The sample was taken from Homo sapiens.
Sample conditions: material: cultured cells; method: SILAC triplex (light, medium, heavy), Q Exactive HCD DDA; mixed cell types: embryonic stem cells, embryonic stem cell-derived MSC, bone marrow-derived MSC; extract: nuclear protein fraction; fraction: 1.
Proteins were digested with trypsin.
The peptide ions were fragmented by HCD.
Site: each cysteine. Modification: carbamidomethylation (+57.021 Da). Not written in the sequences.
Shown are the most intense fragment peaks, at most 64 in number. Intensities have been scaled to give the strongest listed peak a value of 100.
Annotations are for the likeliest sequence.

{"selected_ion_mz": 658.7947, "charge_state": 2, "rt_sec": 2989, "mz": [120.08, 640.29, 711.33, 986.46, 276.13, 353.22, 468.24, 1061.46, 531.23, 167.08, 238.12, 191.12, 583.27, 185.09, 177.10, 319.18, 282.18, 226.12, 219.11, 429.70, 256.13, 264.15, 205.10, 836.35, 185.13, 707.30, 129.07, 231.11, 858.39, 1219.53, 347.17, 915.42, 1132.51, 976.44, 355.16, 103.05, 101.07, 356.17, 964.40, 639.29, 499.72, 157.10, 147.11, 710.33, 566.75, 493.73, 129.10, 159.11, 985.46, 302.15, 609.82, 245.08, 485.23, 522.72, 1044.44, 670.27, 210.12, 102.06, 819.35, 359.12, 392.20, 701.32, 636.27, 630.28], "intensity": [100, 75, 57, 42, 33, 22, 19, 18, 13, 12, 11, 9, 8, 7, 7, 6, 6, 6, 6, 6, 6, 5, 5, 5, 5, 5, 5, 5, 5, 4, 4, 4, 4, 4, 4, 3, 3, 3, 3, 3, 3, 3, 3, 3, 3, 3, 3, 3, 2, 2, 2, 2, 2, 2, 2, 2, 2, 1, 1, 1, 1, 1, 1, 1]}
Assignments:
147.11: y1
392.20: y3
636.27: y5
707.30: y6
836.35: y7
964.40: y8
1061.46: y9
531.23: y9++
1132.51: y10
566.75: y10++
1219.53: y11
185.09: b2
256.13: b3
129.10: y1-H2O
1044.44: y9-NH3
522.72: y9-NH3++
167.08: b2-H2O
238.12: b3-H2O
157.10: a2
101.07: immonium Q
102.06: immonium E
Rank 1: PSAPQEAEDNMK, probability 99%
Modifications: none | Chemical formula: C53H85N15O22S | Precursor error: +2.6 ppm | Order not shown by the fragments: E8-D9, N10-M11